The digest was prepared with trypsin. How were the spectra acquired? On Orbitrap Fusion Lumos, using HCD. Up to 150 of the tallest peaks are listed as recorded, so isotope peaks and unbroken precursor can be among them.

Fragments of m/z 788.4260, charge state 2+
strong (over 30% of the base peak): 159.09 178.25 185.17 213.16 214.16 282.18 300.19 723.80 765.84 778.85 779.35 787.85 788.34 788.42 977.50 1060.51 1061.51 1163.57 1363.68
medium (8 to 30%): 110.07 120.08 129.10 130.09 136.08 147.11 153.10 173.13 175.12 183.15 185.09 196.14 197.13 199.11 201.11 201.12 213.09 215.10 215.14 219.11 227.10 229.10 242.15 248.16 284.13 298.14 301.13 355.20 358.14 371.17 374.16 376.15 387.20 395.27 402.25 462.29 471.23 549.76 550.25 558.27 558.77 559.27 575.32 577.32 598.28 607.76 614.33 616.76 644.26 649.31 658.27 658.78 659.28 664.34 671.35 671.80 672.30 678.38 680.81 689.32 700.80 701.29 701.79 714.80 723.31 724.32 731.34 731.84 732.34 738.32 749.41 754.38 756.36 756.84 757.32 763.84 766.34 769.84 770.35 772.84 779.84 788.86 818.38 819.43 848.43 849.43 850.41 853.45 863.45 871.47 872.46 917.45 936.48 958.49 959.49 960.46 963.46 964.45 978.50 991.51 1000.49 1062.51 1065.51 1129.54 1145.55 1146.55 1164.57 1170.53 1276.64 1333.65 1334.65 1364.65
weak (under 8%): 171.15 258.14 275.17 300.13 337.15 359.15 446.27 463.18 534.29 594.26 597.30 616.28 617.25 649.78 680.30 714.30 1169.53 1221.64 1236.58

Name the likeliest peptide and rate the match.
VISLWNNATDTLTK - 99%

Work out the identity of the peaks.
y1+ 147.11
y2+ 248.16
y4+ 462.29
y5+ 577.32
y6+ 678.38
y7+ 749.41
y8+ 863.45
y9+ 977.50
y10+ 1163.57
y11+ 1276.64
y12+ 1363.68
b2+ 213.16
b3+ 300.19
y1-H2O+ 129.10
y1-NH3+ 130.09
y9-NH3+ 960.46
y10-H2O+ 1145.55
y10-NH3+ 1146.55
b3-H2O+ 282.18
b4-H2O+ 395.27
a2+ 185.17
W immonium 159.09
y9+ iso1 978.50
y10+ iso1 1164.57

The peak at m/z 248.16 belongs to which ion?
m/z 248.16 is assigned as y2+, that is, the last 2 residues (TK), charge 1+.

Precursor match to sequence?
Referenced to the computed m/z of 788.4225, the error is +4.5 ppm.

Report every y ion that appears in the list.
y1, y2, y4, y5, y6, y7, y8, y9, y10, y11 and y12.

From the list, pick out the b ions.
b2 and b3.